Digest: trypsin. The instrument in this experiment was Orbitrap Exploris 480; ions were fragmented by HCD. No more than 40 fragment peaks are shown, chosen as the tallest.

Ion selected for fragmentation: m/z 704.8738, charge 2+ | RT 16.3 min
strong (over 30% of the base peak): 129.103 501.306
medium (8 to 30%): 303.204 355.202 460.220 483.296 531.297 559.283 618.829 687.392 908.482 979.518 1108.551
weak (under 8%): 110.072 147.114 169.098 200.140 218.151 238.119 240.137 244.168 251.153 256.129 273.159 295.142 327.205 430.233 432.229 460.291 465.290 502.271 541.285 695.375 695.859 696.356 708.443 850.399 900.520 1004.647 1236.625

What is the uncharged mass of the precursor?
1407.733 Da, i.e. (m/z − 1.00728) × 2.

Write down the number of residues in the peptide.
It has 13 residues.

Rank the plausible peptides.
TAKEAGYEVIEAK
Estimated probability: 0.99
Not ruled out: none

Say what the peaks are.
{"129.103": "y1-H2O", "147.114": "y1", "200.140": "y2-H2O", "218.151": "y2", "430.233": "b4", "618.829": "y11^2", "695.859": "precursor-H2O^2", "696.356": "precursor-NH3^2", "850.399": "b8", "908.482": "y8", "979.518": "y9", "1108.551": "y10"}